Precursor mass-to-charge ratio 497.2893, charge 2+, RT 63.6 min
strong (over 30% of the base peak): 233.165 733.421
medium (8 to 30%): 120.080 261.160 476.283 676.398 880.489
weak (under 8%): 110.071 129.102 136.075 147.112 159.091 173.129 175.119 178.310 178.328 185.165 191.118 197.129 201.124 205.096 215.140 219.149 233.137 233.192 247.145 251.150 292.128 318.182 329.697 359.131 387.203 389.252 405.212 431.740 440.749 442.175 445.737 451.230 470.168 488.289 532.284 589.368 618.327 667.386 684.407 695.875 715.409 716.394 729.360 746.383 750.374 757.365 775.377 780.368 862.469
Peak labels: 175.119 [y1], 389.252 [y3], 476.283 [y4], 589.368 [y5], 676.398 [y6], 733.421 [y7], 880.489 [y8], 440.749 [y8++], 261.160 [b2], 318.182 [b3], 405.212 [b4], 329.697 [y6-H2O++], 715.409 [y7-H2O], 716.394 [y7-NH3], 862.469 [y8-H2O], 431.740 [y8-H2O++], 387.203 [b4-H2O], 233.165 [a2], 488.289 [precursor-H2O++], 173.129 [internal SL-CO], 197.129 [internal LT-H2O], 201.124 [internal SL], 205.096 [internal FG], 215.140 [internal LT], 292.128 [internal FGS], 120.080 [F immonium]
Sequence: LFGSLSLTR
Posterior probability: 99%
Chemical formula: C45H76N12O13; Calculated monoisotopic mass: 992.5655 Da; Precursor error: -1.4 ppm; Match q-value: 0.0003; Stretches of unproven order: L7-T8

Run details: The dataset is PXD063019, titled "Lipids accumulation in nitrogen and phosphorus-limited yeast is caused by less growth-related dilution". Organisms in this study: Yarrowia lipolytica and Rhodotorula toruloides. Recorded for this sample: strain: IFO0880; material: cells; method: label-free data-dependent acquisition, Orbitrap Fusion Lumos. The digestion used trypsin. MS2 fragmentation method: HCD.